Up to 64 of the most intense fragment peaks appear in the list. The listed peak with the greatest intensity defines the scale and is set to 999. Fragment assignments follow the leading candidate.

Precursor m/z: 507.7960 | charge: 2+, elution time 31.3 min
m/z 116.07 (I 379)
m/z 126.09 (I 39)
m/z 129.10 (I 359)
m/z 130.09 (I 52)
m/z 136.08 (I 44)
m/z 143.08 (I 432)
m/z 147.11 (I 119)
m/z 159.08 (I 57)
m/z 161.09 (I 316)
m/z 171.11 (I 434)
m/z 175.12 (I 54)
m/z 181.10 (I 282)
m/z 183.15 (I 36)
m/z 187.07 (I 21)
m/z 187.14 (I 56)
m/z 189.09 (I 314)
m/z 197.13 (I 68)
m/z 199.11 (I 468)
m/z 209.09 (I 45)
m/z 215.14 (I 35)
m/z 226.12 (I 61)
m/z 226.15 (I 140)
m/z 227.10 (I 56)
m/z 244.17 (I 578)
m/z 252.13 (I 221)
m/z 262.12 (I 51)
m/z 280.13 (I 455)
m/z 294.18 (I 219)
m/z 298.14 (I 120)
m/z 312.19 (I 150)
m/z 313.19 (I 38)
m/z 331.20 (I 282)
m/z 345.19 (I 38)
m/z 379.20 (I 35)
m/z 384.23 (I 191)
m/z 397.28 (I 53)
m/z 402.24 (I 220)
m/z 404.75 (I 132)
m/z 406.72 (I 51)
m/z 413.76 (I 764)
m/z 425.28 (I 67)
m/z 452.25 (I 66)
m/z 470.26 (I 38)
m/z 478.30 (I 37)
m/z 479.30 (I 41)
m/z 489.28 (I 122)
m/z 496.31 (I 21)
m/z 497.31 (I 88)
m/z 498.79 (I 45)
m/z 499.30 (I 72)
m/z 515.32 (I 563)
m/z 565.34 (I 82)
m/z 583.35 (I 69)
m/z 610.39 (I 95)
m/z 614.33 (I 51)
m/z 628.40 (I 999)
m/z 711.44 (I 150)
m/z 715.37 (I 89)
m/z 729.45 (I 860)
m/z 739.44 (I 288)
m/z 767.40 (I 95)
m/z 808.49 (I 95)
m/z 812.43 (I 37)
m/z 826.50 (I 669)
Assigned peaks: y1 at 147.11 | y2 at 244.17 | y3 at 331.20 | y4 at 402.24 | y5 at 515.32 | y6 at 628.40 | y7 at 729.45 | y8 at 826.50 | y8 2+ at 413.76 | b2 at 189.09 | y1-H2O at 129.10 | y1-NH3 at 130.09 | y2-H2O at 226.15 | y3-H2O at 313.19 | y4-H2O at 384.23 | y5-H2O at 497.31 | y6-H2O at 610.39 | y7-H2O at 711.44 | y8-H2O at 808.49 | y8-H2O 2+ at 404.75 | a2 at 161.09 | precursor-H2O 2+ at 498.79 | internal AS at 159.08 | internal TP-CO at 171.11 | internal TP-H2O at 181.10 | internal TI-CO at 187.14 | internal TI-H2O at 197.13 | internal TP at 199.11 | internal TI at 215.14 | internal PTI-H2O at 294.18 | internal PTI at 312.19 | internal PTII at 425.28 | internal PTIIA at 496.31
Candidate peptides:
- STPTIIASPK | 0.99
PTMs: none
Formula: C45H79N11O15
Mass error: +1.7 ppm
Organism: Homo sapiens

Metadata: This sample is of Homo sapiens origin. Frag. method: HCD.